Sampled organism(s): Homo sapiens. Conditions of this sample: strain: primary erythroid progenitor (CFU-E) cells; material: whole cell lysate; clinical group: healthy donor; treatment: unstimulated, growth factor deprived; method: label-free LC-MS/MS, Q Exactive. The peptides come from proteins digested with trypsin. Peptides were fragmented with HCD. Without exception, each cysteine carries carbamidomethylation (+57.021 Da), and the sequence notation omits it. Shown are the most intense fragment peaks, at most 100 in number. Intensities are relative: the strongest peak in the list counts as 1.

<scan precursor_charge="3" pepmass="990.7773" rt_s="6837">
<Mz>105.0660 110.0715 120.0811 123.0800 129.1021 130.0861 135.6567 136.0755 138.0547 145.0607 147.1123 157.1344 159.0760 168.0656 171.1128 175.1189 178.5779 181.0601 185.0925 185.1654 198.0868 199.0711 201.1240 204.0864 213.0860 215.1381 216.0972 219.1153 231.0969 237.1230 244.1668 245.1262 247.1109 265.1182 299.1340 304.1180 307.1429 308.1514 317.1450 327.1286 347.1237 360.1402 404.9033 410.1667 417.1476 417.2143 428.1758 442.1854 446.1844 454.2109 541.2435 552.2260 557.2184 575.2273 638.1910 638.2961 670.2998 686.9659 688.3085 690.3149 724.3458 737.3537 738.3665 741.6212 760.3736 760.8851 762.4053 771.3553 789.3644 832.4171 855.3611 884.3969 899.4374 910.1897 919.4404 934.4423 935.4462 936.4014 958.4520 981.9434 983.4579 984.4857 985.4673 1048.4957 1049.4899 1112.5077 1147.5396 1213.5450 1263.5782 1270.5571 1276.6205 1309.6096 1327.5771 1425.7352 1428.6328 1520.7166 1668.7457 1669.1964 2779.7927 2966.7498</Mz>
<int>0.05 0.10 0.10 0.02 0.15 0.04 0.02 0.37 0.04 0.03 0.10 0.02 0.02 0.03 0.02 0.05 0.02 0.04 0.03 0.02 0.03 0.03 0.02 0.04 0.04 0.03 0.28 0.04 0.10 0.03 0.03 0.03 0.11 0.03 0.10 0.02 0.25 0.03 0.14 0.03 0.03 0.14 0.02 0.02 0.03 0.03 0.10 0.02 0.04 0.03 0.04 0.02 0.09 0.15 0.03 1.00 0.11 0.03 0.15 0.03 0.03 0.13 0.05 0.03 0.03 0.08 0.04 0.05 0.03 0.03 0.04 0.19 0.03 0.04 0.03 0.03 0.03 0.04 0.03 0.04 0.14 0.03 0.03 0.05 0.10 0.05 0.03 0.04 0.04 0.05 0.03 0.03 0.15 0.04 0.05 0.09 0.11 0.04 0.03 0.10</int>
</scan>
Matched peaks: 147.1123 y1 +K, 307.1429 y2 +C, 454.2109 y3 +F, 541.2435 y4 +S, 638.2961 y5 +P, 737.3537 y6 +V, 884.3969 y7 +M[+15.9949], 983.4579 y8 +V, 1112.5077 y9 +E, 1213.5450 y10 +T, 1270.5571 y11 +G, 1327.5771 y12 +G, 1428.6328 y13 +T, 216.0972 b2 +SQ, 317.1450 b3 +T, 446.1844 b4 +E, 575.2273 b5 +E, 688.3085 b6 +I, 789.3644 b7 +T, 129.1021 y1-H2O, 130.0861 y1-NH3, 1309.6096 y12-H2O, 198.0868 b2-H2O, 199.0711 b2-NH3, 299.1340 b3-H2O, 428.1758 b4-H2O, 557.2184 b5-H2O, 670.2998 b6-H2O, 771.3553 b7-H2O, 159.0760 TG internal, 185.0925 PS internal, 213.0860 TE-H2O internal, 215.1381 IT internal, 219.1153 VM[+15.9949]-CO internal, 231.0969 TE internal, 237.1230 YT-CO internal, 247.1109 VM[+15.9949] internal, 265.1182 YT internal, 360.1402 TEE internal, 120.0811 imm. F, 136.0755 imm. Y
Sequence: SQTEEITSTTDSVYTGGTEVM[+15.9949]VPSFCK (prob. 0.99)
Share of listed intensity explained: 68% | Cleavages seen: 19 of 26 | Residues whose order the peaks leave open: S1-Q2, S8-Y14